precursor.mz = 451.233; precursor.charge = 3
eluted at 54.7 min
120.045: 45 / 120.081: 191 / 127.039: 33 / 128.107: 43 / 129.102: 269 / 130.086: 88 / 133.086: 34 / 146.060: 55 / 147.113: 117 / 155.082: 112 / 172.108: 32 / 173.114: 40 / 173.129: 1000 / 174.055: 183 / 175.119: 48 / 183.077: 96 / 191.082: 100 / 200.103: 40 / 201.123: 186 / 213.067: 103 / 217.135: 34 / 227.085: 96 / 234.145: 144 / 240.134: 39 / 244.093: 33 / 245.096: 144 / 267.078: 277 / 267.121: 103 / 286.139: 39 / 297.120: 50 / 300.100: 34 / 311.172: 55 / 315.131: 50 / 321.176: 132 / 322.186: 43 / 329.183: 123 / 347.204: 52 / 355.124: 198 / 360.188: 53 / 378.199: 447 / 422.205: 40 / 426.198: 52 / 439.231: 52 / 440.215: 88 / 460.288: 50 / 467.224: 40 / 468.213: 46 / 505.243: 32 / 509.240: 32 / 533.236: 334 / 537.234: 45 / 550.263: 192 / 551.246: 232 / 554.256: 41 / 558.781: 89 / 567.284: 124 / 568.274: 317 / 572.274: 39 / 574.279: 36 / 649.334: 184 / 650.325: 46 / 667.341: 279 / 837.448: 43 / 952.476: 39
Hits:
#1 SIQADGLVW(+3.99)GSSK	very likely
Intensity explained: 58% | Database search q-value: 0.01 | From protein: Elongation factor 1-beta (EEF1B2, P24534)
Matched peaks: 173.13 a2, 378.20 y4, 568.27 y5, 667.34 y6, 129.10 y1-H2O, 551.25 y5-NH3, 550.26 y5-H2O, 201.12 b2, 649.33 y6-H2O, 234.15 y2, 321.18 y3, 567.28 y11-H2O++, 329.18 b3, 147.11 y1, 130.09 y1-NH3, 311.17 b3-H2O, 360.19 y4-H2O, 315.13 QAD internal, 837.45 y8, 554.26 b6-H2O, 200.10 QA internal, 952.48 y9, 286.14 DGL internal, 572.27 b6, 244.09 ADG internal, 172.11 QA-CO internal

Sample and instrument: Taxonomy: Homo sapiens. Recorded for this sample: strain: MDA-MB-231; material: cell lysate; treatment: IMP-1088 (NMT inhibitor); dose: 100 nM; time: 24 h; medium: low-glucose DMEM with 10% FBS; extract: no SrtA control, biotin peptide enrichment. The peptides result from digestion with trypsin. Acquired on Q Exactive with HCD.